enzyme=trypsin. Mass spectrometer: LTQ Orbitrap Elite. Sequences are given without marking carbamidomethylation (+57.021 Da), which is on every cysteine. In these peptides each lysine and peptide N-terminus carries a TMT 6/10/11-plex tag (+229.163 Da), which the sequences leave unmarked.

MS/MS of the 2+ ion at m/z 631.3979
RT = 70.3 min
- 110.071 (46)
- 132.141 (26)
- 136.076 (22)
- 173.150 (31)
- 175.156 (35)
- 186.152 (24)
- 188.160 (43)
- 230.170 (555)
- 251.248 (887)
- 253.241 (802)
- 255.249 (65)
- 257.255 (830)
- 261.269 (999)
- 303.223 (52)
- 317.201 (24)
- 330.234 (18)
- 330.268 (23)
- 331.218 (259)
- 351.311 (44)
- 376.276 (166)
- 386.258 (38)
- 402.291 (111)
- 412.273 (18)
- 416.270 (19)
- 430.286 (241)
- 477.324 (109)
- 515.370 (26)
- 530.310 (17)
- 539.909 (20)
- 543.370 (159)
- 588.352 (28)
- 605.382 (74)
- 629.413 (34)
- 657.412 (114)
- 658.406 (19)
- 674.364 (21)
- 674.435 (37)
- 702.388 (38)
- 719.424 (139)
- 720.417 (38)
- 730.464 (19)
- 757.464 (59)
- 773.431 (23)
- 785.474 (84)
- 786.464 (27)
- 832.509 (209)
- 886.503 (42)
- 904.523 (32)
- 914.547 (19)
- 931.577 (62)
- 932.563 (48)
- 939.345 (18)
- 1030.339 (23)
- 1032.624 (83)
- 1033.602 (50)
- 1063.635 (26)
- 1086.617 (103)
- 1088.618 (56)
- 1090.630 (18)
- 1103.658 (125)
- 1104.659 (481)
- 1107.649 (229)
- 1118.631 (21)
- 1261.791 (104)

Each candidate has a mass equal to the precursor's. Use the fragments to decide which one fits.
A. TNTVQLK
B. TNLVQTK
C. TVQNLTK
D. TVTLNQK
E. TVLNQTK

E - TVLNQTK.

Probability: 0.99
Labelled peaks:
230.170: whole tag
303.223: a1
331.218: b1
376.276: y1
402.291: a2
412.273: b2-18
430.286: b2
477.324: y2
515.370: a3
543.370: b3
588.352: y3-17
605.382: y3
657.412: b4
719.424: y4
785.474: b5
832.509: y5
914.547: y6-17
931.577: y6
1261.791: p